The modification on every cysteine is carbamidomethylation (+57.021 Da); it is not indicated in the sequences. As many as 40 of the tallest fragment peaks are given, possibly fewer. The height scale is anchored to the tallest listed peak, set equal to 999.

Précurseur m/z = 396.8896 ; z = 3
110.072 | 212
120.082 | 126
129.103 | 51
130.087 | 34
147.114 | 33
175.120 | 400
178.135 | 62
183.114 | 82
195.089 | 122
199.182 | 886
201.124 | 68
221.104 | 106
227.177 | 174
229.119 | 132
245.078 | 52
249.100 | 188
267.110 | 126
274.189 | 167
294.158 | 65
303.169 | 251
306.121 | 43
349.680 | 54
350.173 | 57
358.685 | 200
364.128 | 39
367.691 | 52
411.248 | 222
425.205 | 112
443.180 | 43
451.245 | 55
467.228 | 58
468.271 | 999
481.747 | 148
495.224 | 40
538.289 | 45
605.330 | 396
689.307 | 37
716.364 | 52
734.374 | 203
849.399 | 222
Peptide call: ILLDEHGHVR (99%)
Modified residues: none | Chemical formula: C52H85N17O15 | Precursor error: +4.9 ppm | Cleavages seen: 9 of 9 | From protein: Beta-adrenergic receptor kinase 1 (GRK2, P25098) | Position in protein: 323-332 | Organism: Homo sapiens
Ions assigned:
110.072 | 212 Imm-H
120.082 | 126 none
129.103 | 51 none
130.087 | 34 none
147.114 | 33 none
175.120 | 400 y1
178.135 | 62 none
183.114 | 82 none
195.089 | 122 int(HG)
199.182 | 886 a2
201.124 | 68 int(LD-28)
221.104 | 106 none
227.177 | 174 b2
229.119 | 132 int(LD)
245.078 | 52 int(DE)
249.100 | 188 int(EH-18)
267.110 | 126 int(EH)
274.189 | 167 y2
294.158 | 65 int(GHV)
303.169 | 251 y5(2+)
306.121 | 43 none
349.680 | 54 none
350.173 | 57 none
358.685 | 200 y6-18(2+)
364.128 | 39 none
367.691 | 52 y6(2+)
411.248 | 222 y3
425.205 | 112 y7(2+)
443.180 | 43 none
451.245 | 55 y4-17
467.228 | 58 none
468.271 | 999 y4
481.747 | 148 y8(2+)
495.224 | 40 int(LDEH)
538.289 | 45 y9(2+)
605.330 | 396 y5
689.307 | 37 none
716.364 | 52 y6-18
734.374 | 203 y6
849.399 | 222 y7

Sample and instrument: This one is from Homo sapiens. Fragmentation by HCD.